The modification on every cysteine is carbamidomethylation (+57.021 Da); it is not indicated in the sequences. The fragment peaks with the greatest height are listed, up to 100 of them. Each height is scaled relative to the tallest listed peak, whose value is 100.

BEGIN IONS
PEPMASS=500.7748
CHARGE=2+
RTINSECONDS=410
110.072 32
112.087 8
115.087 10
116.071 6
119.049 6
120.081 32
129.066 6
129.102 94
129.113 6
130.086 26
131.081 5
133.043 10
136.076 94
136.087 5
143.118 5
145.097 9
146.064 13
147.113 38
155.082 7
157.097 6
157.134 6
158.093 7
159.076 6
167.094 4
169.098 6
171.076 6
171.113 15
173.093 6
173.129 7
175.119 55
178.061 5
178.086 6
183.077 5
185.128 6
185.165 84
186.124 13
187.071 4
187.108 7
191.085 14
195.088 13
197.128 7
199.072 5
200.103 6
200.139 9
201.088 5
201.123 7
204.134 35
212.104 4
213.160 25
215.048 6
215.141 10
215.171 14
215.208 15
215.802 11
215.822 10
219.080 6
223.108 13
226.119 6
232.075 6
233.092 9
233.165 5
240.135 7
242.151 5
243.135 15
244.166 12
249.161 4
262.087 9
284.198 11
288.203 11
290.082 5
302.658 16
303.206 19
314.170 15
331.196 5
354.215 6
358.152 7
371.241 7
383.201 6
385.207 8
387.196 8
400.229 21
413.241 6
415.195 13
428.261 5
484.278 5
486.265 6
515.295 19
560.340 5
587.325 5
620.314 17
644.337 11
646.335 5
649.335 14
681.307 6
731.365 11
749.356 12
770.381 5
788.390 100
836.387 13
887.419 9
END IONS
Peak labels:
112.087,imm(R-NH3)
129.113,imm(R)
158.093,y1-NH3+
175.119,y1+
185.165,a2+
213.160,b2+
354.215,y3-NH3+
371.241,y3+
515.295,y5+
644.337,y6+
731.365,y7+
770.381,y8-H2O+
788.390,y8+
Call: LVGSEGSPVR, 0.99
PTMs: none
Theoretical neutral mass: 999.5349 Da
Error: +0.1 ppm
Matched intensity: 25%
Cleavages seen: 6 of 9
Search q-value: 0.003
From protein: Cyclase family protein (LOC100838908, I1HY29)
Residues: 270-279
Taxon: Brachypodium distachyon
Order taken from the database: L1-V2, G6-S7, P8-V9

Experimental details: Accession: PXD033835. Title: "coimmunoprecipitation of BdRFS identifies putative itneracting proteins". Species of origin: Brachypodium distachyon. Sample details: material: leaf; health: healthy; extract: co-immunoprecipitation eluate, in-gel trypsin digest. Protease: trypsin. Spectra were recorded on Q Exactive HF using HCD fragmentation.